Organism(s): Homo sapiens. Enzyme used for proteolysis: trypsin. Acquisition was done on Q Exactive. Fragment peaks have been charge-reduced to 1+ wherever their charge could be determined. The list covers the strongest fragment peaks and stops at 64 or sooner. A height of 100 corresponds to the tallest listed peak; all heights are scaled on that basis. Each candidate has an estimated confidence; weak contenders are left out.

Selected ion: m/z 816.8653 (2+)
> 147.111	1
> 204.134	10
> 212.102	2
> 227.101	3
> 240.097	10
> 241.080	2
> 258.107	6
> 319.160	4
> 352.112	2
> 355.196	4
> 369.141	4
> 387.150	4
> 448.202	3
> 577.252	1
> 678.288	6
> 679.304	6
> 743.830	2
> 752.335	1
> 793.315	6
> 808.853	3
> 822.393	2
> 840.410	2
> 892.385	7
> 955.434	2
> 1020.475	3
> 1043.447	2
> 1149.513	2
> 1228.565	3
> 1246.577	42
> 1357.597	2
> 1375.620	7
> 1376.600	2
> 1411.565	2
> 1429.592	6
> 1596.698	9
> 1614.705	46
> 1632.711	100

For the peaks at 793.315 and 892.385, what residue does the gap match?
Observed difference: 99.070. Matching residue: valine (V). Residue mass: 99.068.

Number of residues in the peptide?
14 residues in total.

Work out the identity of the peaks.
y1 147.111, y2 204.134, y3 319.160, y4 448.202, y5 577.252, y6 678.288, y7 793.315, y8 892.385, y9 1020.475, y10 1149.513, y11 1246.577, y12 1375.620, y13++ 752.335, b2 258.107, b3 387.150, b7 840.410, b8 955.434, b12 1429.592, y11-H2O 1228.565, y12-H2O 1357.597, y12-H2O++ 679.304, y13-NH3++ 743.830, b2-H2O 240.097, b2-NH3 241.080, b3-H2O 369.141, b7-H2O 822.393, b12-H2O 1411.565, p 1632.711, int. EP 227.101, int. PEK 355.196

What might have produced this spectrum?
1. EQEPEKVDTEEDGK [very strong]

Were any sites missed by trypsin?
1, located after K6.

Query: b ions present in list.
b2, b3, b7, b8 and b12.